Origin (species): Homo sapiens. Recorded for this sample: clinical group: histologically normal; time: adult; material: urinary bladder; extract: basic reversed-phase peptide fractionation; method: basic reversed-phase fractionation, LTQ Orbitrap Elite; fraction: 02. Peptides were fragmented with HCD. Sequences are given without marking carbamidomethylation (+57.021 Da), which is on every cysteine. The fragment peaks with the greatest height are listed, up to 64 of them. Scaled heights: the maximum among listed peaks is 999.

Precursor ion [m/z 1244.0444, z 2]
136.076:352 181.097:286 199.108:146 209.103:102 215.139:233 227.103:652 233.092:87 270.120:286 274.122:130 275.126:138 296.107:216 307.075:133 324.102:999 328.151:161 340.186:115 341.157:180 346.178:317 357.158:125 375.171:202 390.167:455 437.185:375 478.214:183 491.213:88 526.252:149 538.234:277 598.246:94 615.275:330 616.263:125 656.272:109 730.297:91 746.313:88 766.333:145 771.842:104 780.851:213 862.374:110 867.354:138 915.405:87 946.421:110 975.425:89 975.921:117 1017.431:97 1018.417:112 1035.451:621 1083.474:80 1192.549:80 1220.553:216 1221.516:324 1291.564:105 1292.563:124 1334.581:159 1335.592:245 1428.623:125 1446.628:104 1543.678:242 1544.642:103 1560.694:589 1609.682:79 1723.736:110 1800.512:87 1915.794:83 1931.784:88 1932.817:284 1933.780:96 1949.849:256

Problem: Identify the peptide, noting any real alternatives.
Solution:
  YCLTPEYPELGEPAHN[Deamidated]HHAHN | 99%

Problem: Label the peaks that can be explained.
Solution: b2 = 324.102, int PE = 227.103, y9 = 1035.451, y14 = 1560.694, int PEY = 390.167, b3 = 437.185, immonium Y = 136.076, y5 = 615.275, y11 = 1221.516, int TP-H2O = 181.097, y2 = 270.120, y17-NH3 = 1932.817, b4 = 538.234, y17 = 1949.849, y14-NH3 = 1543.678, int LT = 215.139, a2 = 296.107, y14^2 = 780.851, int CLT = 375.171, y4 = 478.214, y3 = 341.157, int TPE = 328.151, int PELGE = 526.252, int TP = 199.108, int HH = 275.126, y7 = 867.354, int CL = 274.122, int PEYPE = 616.263, int CLT-H2O = 357.158, y17^2 M+1 = 975.921, int PEL = 340.186, y9-NH3 = 1018.417, y15^2 = 862.374, y13-NH3 = 1446.628, y14-H2O^2 = 771.842, int AH = 209.103, y18-NH3^2 = 1017.431, y5-NH3 = 598.246, y6 = 730.297, y17^2 = 975.425, int TPEY = 491.213, b6-H2O = 746.313

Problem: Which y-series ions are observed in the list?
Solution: y2, y3, y4, y5, y6, y7, y9, y11, y14, y15 and y17.